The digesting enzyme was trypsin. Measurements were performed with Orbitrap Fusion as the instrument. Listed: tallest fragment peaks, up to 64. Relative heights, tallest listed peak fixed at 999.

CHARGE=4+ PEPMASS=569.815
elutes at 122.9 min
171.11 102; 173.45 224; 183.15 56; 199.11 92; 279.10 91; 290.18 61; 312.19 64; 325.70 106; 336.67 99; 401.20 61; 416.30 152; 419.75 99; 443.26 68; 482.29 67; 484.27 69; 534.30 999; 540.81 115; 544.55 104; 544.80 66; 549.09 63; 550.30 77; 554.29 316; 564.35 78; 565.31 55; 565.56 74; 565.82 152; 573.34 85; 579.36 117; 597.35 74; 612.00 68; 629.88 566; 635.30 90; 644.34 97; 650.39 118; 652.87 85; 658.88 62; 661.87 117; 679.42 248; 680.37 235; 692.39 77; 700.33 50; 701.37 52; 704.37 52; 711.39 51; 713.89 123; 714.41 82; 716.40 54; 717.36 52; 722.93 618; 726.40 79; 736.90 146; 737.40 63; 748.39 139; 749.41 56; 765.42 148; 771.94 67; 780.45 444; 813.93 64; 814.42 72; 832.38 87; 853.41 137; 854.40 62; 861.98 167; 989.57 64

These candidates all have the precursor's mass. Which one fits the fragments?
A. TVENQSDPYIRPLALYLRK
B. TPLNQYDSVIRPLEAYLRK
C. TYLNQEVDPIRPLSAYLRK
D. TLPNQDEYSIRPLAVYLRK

It's B: TPLNQYDSVIRPLEAYLRK. b and y ions matched in the spectrum: 3 for A, 21 for B, 6 for C and 6 for D.

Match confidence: confident
Matched peaks: 171.11: a2; 199.11: b2; 279.10: internal-YD; 290.18: y4^2; 312.19: b3; 325.70: y5^2; 416.30: y3; 482.29: y12^3; 544.55: y18^4; 544.80: y18^4 iso1; 554.29: b5; 565.31: parent-H2O^4; 565.56: parent-NH3^4; 573.34: y9^2; 579.36: y4; 629.88: y10^2; 644.34: b11^2; 650.39: y5; 679.42: y11^2; 700.33: b6-NH3; 717.36: b6; 722.93: y12^2; 749.41: b13^2; 771.94: y13-NH3^2; 780.45: y13^2; 813.93: b14^2; 832.38: b7; 861.98: y14^2; 989.57: y8